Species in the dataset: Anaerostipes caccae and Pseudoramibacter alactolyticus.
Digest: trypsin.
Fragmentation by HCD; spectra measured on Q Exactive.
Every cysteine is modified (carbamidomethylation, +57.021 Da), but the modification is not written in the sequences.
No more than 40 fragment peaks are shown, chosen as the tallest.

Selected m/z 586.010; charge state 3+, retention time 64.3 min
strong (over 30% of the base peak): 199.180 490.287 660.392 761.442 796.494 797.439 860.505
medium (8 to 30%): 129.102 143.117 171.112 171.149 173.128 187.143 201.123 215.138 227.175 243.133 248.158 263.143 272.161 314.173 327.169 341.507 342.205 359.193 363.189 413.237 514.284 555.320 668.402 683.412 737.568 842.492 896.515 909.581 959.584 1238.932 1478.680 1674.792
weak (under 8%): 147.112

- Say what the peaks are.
  y(1) +K 147.11 | y(2) +T 248.16 | y(4) +LE 490.29 | y(6) +GI 660.39 | y(7) +T 761.44 | y(8) +V 860.51 | y(9) +V 959.58 | b(2) +IL 227.18 | b(6) 555.32 | b(7) +I 668.40 | b(8) +E 797.44 | b(9) +V 896.52 | y(1)-H2O 129.10 | y(3)-H2O 359.19 | y(8)-H2O 842.49 | a(2) 199.18 | int(GI-CO) 143.12 | int(GI) 171.11 | int(VT-CO) 173.13 | int(VT) 201.12 | int(LE-CO) 215.14 | int(LE) 243.13 | int(TGI) 272.16 | int(LEA) 314.17 | int(IEV) 342.21 | int(GILE) 413.24

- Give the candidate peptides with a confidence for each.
  ILEAAGIEVVTGILETK
Certainty: firm